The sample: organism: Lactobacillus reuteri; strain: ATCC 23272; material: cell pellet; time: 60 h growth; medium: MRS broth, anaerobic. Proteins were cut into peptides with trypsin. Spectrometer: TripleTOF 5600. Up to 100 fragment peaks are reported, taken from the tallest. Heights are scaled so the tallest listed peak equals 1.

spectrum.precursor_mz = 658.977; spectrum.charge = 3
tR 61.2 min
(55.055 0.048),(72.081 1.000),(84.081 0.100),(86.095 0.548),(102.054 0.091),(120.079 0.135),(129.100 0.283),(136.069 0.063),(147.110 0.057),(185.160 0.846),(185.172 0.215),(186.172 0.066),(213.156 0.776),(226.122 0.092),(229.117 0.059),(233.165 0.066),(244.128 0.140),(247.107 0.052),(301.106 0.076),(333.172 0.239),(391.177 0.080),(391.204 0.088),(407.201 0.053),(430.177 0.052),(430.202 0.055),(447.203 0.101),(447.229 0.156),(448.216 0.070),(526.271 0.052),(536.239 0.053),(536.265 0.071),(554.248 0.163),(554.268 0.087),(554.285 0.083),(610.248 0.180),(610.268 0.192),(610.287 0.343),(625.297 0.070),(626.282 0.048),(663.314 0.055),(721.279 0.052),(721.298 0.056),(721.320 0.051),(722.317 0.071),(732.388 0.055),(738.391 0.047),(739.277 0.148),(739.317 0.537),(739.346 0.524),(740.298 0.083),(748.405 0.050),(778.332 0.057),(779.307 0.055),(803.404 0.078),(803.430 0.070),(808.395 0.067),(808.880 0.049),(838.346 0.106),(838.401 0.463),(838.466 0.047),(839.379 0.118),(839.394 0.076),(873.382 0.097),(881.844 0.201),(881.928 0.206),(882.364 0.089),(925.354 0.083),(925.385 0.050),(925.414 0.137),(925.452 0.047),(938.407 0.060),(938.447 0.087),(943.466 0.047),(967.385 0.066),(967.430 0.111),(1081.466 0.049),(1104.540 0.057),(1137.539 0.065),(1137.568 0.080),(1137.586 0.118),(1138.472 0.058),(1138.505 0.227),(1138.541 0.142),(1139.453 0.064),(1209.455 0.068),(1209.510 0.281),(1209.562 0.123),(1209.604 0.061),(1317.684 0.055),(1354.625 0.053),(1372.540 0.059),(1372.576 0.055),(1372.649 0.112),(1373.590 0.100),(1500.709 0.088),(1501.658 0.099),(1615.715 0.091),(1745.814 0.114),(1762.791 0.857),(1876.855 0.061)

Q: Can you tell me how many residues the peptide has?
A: 17 residues.

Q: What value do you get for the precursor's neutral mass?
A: 1973.909 Da, i.e. (m/z − 1.00728) × 3.

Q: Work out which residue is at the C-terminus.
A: Lysine, K.

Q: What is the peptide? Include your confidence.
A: {"VLFDKYAGNEVEYNGEK": 0.99}

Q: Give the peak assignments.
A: y1+ (147.11), y3+ (333.17), y4+ (447.23), y5+ (610.29), y6+ (739.32), y7+ (838.40), y8+ (967.43), y9+ (1081.47), y10+ (1138.51), y11+ (1209.56), y12+ (1372.58), y13+ (1500.71), y14+ (1615.72), y14++ (808.40), y15+ (1762.79), y15++ (881.93), y16++ (938.45), b2+ (213.16), b10+ (1137.57), y1-H2O+ (129.10), y4-NH3+ (430.20), y6-H2O+ (721.32), y6-NH3+ (722.32), y12-H2O+ (1354.63), y15-NH3+ (1745.81), y15-NH3++ (873.38), b6-H2O+ (748.41), a2+ (185.16), internal-EV (229.12), internal-DK (244.13), internal-FDK (391.20), internal-FDKY (554.27), imm(V) (72.08), imm(K-NH3) (84.08), imm(L/I) (86.10), imm(E) (102.05), imm(F) (120.08), y7+ isotope (839.39)

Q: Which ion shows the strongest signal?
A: At m/z 72.081: imm(V), corresponding to the immonium ion of valine.

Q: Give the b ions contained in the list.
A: b2 and b10.